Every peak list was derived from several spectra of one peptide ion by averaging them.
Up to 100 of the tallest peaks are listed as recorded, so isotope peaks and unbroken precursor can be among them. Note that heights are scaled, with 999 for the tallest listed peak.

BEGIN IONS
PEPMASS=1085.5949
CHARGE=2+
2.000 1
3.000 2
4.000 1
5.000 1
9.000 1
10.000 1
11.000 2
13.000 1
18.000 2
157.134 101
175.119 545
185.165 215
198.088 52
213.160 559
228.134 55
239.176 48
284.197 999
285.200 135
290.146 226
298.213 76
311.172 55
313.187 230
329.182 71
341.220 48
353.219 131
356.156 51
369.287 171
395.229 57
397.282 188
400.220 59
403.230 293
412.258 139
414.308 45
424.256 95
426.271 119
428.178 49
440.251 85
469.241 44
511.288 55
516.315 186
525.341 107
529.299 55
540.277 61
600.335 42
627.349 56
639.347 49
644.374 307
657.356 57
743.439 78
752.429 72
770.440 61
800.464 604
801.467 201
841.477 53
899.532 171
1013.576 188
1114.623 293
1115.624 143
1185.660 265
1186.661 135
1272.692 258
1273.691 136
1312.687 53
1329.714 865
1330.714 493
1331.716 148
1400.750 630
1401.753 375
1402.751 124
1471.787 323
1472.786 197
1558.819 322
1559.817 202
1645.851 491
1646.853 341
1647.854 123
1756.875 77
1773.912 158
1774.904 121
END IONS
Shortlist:
* VLALQSSAAGSATNVGVQILDR - confident, 99%
Molecular formula: C92H160N28O32
Explained intensity: 91%
Peak annotations: 175.119 [y1], 185.165 [a2], 213.160 [b2], 228.134 [VQ internal], 284.197 [b3], 285.200 [b3 isotope], 290.146 [y2], 298.213 [LAL internal], 311.172 [LQS-H2O internal], 313.187 [ALQ internal], 329.182 [LQS internal], 341.220 [VQI internal], 369.287 [a4], 397.282 [b4], 400.220 [ALQS internal], 403.230 [y3], 426.271 [LALQ internal], 516.315 [y4], 525.341 [b5], 627.349 [y5-NH3], 644.374 [y5], 743.439 [y6], 752.429 [b8-H2O], 770.440 [b8], 800.464 [y7], 801.467 [y7 isotope], 841.477 [b9], 899.532 [y8], 1013.576 [y9], 1114.623 [y10], 1115.624 [y10 isotope], 1185.660 [y11], 1186.661 [y11 isotope], 1272.692 [y12], 1273.691 [y12 isotope], 1312.687 [y13-NH3], 1329.714 [y13], 1330.714 [y13 isotope], 1331.716 [y13 2nd isotope], 1400.750 [y14], 1401.753 [y14 isotope], 1402.751 [y14 2nd isotope], 1471.787 [y15], 1472.786 [y15 isotope], 1558.819 [y16], 1559.817 [y16 isotope], 1645.851 [y17], 1646.853 [y17 isotope], 1647.854 [y17 2nd isotope], 1756.875 [y18-NH3], 1773.912 [y18], 1774.904 [y18 isotope]

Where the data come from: The sample was sourced from Escherichia coli. Fragment ions were generated by HCD.